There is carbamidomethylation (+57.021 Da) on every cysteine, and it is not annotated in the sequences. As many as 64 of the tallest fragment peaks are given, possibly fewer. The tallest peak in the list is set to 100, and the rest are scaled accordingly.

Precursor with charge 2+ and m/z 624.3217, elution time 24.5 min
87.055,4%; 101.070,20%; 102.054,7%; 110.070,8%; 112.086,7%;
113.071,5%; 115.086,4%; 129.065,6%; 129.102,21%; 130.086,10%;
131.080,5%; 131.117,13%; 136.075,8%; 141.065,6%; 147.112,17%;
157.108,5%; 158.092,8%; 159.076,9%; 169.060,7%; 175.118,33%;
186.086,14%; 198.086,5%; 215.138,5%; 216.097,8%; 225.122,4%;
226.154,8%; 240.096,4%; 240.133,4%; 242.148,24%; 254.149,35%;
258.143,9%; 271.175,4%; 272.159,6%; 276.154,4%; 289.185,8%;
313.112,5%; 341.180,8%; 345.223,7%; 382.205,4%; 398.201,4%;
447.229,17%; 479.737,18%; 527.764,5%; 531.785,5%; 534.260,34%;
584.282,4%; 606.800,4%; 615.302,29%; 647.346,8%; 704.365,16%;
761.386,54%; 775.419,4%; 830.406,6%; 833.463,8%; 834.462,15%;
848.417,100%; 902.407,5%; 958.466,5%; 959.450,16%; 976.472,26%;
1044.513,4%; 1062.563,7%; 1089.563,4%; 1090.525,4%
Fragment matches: y1 at 175.118 | y4 at 447.229 | y5 at 534.260 | y6 at 647.346 | y7 at 704.365 | y8 at 761.386 | y9 at 848.417 | y10 at 976.472 | y11 at 1089.563 | b2 at 159.076 | b3 at 272.159 | y1-H2O at 157.108 | y1-NH3 at 158.092 | y9-H2O at 830.406 | y10-H2O at 958.466 | y10-NH3 at 959.450 | y10-H2O++ at 479.737 | b2-H2O at 141.065 | b3-H2O at 254.149 | b4-H2O at 382.205 | a2 at 131.080 | QS-H2O internal at 198.086 | TL internal at 215.138 | QS internal at 216.097 | GLS-H2O internal at 240.133 | LQ internal at 242.148 | GLS internal at 258.143 | immonium Q at 101.070 | immonium R-NH3 at 112.086
Candidate: GTLQSGGLSGSQR
Match confidence: 99%
Monoisotopic mass: 1246.6266 Da
Error: +1.8 ppm
Bonds covered: 9 of 12
Organism: Sparus aurata
Precursor neutral mass: 1246.629 Da
Termini: one end was not made by the enzyme
Stretches of unproven order: G1-T2, G10-Q12

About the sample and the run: The sample under study is from Sparus aurata. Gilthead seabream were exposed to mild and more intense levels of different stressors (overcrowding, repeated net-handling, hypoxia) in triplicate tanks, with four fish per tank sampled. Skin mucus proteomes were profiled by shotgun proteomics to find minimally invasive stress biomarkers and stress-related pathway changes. Recorded for this sample: material: skin mucus; treatment: hypoxia. The digestion used trypsin. Analysis was carried out on Q Exactive.